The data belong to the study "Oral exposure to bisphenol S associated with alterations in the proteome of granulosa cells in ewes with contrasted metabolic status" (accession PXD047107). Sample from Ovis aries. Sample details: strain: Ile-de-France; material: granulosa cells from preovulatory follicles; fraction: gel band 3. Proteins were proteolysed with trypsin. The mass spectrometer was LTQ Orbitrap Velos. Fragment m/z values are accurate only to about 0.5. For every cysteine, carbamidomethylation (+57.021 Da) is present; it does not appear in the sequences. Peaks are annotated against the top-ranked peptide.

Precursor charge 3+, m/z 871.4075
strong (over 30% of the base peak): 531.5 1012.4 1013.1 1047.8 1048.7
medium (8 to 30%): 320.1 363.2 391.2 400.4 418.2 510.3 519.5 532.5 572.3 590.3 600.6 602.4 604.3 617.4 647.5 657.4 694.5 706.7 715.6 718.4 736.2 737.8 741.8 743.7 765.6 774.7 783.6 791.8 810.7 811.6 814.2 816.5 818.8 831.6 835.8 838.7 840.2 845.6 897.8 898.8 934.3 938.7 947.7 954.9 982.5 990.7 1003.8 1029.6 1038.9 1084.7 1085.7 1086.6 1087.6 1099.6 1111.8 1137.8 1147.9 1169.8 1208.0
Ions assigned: y3 418.2 | y4 531.5 | y13++ 783.6 | y17++ 1012.4 | y18++ 1047.8 | y19++ 1111.8 | b3 320.1 | b4 391.2 | b5 519.5 | b6 590.3 | b10-H2O 1029.6 | b6-H2O or b11-H2O++ 572.3 | y4 M+1 532.5
Rank 1: GDFAKANNNDNTFNQVSEDLRSR
Confidence in the match: 90%
Modifications: none
Calculated mass: 2611.2011 Da
Explained intensity: 30%
Bonds covered: 7 of 22
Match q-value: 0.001
Observed mass: 2611.201 Da
Order taken from the database: G1-F3, N7-D10, N11-D19, R21-R23